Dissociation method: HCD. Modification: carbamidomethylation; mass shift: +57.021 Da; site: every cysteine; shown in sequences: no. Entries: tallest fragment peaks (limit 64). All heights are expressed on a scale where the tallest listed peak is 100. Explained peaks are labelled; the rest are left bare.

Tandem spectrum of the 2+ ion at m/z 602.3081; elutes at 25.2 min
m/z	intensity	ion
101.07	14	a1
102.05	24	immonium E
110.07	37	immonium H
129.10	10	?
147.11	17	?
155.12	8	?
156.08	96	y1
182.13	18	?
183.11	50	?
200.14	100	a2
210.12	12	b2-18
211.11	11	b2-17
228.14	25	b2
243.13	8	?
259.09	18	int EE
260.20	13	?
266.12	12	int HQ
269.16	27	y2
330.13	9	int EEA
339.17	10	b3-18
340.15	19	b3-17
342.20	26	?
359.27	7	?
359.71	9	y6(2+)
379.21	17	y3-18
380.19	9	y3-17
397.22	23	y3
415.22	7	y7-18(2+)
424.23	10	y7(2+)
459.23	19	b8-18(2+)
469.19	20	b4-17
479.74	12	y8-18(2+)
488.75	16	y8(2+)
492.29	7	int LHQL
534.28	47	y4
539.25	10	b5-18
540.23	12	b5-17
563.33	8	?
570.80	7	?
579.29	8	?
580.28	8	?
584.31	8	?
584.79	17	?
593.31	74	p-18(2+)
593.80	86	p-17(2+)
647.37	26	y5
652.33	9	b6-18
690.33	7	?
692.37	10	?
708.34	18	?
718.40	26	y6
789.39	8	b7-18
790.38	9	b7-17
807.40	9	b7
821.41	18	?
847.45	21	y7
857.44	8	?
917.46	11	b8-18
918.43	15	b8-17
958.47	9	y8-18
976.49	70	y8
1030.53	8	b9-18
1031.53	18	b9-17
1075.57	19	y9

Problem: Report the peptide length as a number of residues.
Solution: It contains 10 residues.

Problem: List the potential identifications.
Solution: QVEEALHQLH
Match confidence: very high

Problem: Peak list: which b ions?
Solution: b2 and b7.

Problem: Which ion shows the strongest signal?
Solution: The signal at m/z 200.14 is annotated a2: the first 2 residues (QV), charge 1+, minus CO.

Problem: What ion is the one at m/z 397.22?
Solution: At m/z 397.22: y3, corresponding to the last 3 residues (QLH), charge 1+.

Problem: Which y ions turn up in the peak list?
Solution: y1, y2, y3, y4, y5, y6, y7, y8 and y9.